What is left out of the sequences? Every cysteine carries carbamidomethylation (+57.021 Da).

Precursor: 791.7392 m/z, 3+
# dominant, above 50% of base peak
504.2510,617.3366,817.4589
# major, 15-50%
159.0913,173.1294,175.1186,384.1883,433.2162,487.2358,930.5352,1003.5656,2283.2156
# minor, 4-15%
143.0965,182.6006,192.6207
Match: SSSPSAQLPSLDSWISLLAGSNR [0.90]
Modifications: none; Calculated monoisotopic mass: 2372.1972 Da; Precursor error: -0.6 ppm; Bond coverage: 6 of 22; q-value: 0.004; Protein: Fatty acid synthase subunit beta (MMYC01_208574, A0A175W241); Protein positions: 1141-1163; Taxon: Madurella mycetomatis; Specificity: one end was not made by the enzyme
Peak assignments:
imm(W): 159.0913
y1: 175.1186
internal-PSAQ: 384.1883
y4: 433.2162
y5: 504.2510
y6: 617.3366
y8: 817.4589
y9: 930.5352

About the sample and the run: The sample was taken from Madurella mycetomatis. The sample: strain: MM55; material: mycelia; treatment: iron limitation; time: 7 days; medium: iron-deplete yeast nitrogen base with glucose and glutamine, pH 6.5; extract: SDS lysate, FASP tryptic digest. Proteins were proteolysed with trypsin. Data were collected with HCD fragmentation on Q Exactive.